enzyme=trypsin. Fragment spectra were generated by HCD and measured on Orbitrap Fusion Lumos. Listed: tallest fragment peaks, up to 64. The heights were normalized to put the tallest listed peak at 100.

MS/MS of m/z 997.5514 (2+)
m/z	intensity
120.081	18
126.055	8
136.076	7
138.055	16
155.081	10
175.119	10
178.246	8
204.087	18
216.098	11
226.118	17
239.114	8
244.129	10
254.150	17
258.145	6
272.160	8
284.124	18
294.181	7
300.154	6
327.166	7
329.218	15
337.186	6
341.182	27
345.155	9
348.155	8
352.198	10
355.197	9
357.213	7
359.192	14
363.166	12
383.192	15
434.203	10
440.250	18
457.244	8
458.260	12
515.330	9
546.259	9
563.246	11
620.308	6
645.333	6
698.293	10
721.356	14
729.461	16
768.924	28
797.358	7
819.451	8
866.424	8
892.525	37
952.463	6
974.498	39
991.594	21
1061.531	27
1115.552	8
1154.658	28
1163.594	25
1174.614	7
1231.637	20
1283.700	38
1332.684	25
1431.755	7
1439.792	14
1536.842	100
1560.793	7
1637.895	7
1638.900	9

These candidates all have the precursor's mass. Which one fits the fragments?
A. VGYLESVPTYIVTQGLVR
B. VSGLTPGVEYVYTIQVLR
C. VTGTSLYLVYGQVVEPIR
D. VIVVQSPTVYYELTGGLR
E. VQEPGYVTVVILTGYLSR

VSGLTPGVEYVYTIQVLR, candidate B. The b and y ion matches total 1 for A, 15 for B, 3 for C, 1 for D and 3 for E.

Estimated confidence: 0.99
Matched peaks: y1 (175.119), y4 (515.330), y6 (729.461), y7 (892.525), y8 (991.594), y9 (1154.658), y10 (1283.700), y12 (1439.792), y13 (1536.842), y13^2 (768.924), y14 (1637.895), y14^2 (819.451), b3 (244.129), b4 (357.213), b5 (458.260), b3-18 (226.118), b5-18 (440.250), a4 (329.218), internal-PG (155.081), internal-PGV (254.150), internal-SGL (258.145), internal-GLT (272.160), internal-TPGV (355.197), internal-SGLT (359.192), internal-PGVE (383.192), internal-PGVEY (546.259), imm. Y (136.076), y14+i (1638.900)